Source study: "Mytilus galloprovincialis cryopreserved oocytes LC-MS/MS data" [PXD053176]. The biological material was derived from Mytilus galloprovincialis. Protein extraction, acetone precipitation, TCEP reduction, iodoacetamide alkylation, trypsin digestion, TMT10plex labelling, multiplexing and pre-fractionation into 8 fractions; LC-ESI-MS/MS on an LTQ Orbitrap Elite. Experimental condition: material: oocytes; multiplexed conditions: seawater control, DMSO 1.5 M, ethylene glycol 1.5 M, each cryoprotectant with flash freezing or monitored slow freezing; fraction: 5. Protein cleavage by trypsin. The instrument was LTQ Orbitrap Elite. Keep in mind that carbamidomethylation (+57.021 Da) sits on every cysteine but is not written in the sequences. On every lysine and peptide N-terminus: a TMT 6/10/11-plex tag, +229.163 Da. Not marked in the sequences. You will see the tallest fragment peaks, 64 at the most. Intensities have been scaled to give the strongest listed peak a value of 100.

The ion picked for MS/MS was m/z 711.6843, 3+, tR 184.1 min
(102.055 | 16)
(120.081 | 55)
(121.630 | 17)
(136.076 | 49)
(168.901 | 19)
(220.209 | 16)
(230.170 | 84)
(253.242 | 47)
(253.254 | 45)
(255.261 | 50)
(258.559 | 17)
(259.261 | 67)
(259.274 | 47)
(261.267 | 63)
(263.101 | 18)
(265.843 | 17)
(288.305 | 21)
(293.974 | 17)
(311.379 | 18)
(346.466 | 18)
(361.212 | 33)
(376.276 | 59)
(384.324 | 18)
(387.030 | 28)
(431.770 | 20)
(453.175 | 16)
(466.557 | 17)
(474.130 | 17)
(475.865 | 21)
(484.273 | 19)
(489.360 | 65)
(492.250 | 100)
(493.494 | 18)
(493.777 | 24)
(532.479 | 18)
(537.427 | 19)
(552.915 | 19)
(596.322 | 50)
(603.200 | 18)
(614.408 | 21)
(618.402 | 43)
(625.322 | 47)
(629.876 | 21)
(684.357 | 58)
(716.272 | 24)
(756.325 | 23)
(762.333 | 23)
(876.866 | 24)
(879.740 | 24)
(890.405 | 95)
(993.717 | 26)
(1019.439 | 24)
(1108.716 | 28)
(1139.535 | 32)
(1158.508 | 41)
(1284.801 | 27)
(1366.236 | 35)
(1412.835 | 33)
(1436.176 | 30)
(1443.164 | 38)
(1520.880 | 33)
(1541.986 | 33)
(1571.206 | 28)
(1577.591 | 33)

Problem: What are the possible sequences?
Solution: MMPWDEFDAYELK
ID confidence: very high
Also possible: -

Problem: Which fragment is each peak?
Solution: immonium E 102.055; immonium F 120.081; immonium Y 136.076; intact tag 230.170; b1 361.212; y1 376.276; y6^2 484.273; y2 489.360; b2 492.250; y3 618.402; b5 890.405; b6 1019.439

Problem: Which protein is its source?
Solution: Annexin (MGAL_10B077544, A0A8B6CAA6), residues 239 to 251.

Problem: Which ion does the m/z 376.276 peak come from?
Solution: m/z 376.276 corresponds to y1, i.e. the last residue (K), charge 1+.

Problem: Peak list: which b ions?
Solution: b1, b2, b5 and b6.

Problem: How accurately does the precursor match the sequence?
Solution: That is an error of -2.5 ppm, since the calculated m/z is 711.6861.